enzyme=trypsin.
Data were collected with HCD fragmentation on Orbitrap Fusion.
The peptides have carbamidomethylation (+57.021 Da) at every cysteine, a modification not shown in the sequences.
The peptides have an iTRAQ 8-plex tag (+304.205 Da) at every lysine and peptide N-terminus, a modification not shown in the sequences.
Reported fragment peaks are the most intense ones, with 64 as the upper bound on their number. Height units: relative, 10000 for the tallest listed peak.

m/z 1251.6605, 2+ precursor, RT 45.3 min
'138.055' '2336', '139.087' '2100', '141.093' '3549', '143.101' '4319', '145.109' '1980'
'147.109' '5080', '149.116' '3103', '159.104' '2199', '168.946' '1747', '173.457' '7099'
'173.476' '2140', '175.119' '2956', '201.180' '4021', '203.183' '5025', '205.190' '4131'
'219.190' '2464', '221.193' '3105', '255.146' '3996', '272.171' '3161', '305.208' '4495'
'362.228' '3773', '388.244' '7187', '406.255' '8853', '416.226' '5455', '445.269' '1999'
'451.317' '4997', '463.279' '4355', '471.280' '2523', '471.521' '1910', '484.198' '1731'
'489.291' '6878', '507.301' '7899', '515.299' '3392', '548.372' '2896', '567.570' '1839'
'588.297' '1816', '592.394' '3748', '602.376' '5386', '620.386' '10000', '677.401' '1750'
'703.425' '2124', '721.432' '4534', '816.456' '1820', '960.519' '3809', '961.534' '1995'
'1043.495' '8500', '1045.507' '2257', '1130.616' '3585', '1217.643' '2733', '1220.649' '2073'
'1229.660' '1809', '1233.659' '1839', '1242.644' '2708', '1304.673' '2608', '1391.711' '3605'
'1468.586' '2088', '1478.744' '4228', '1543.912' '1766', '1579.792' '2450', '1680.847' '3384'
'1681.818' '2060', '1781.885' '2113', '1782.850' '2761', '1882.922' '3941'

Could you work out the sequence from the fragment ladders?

The precursor is at m/z 1251.6605, its charge is 2+, and its neutral mass is 2501.306 Da.

Here is the y series, read from the C-terminus and starting from water plus a proton (19.018):
y1 175.119: +156.101 = R
y2 272.171: +97.052 = P
y4 416.226: +144.055 = a gap that fits G + S (order open)
y5 515.299: +99.073 = V
y? 816.456: +301.157 = a gap (residues unknown)
y? 960.519: +144.063 = a gap that fits G + S (order open)
y? 1130.616: +170.097 = a gap that fits A + V, or G + L/I (order open)
y? 1217.643: +87.027 = S
y? 1304.673: +87.030 = S
y? 1391.711: +87.038 = S
y? 1478.744: +87.033 = S
y? 1579.792: +101.048 = T
y? 1680.847: +101.055 = T
y? 1781.885: +101.038 = T
y? 1882.922: +101.037 = T
Subtracting the last y ion from MH+: 619.39 = a gap (residues unknown)

From a start of one proton (1.007), the b ions read from the N-terminal end:
b1 406.255: +405.248 = T with the terminal +304.21
b2 507.301: +101.046 = T
b3 620.386: +113.085 = L/I
b4 721.432: +101.046 = T

Combined: TTLTTTTSSSS[gap 170.097][gap 144.063][gap 301.157]V[gap 144.055]PR. These steps give only the mass of each gap. Mass does not tell L from I, so L stands for either.

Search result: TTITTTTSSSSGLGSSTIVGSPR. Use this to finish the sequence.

- GL: calculated 170.106, observed 170.097
- GS: calculated 144.053, observed 144.063
- STI: calculated 301.164, observed 301.157
- GS: calculated 144.053, observed 144.055
Its calculated mass is 2501.313 Da, and the precursor gives 2501.306.

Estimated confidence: 99%
Explained peaks: 175.119 = y1; 272.171 = y2; 416.226 = y4; 515.299 = y5; 816.456 = y8; 960.519 = y10; 1130.616 = y12; 1217.643 = y13; 1304.673 = y14; 1391.711 = y15; 1478.744 = y16; 1579.792 = y17; 1680.847 = y18; 1781.885 = y19; 1882.922 = y20; 406.255 = b1; 507.301 = b2; 620.386 = b3; 721.432 = b4; 255.146 = y2-NH3; 489.291 = b2-H2O; 602.376 = b3-H2O; 703.425 = b4-H2O; 592.394 = a3; 1242.644 = precursor-H2O++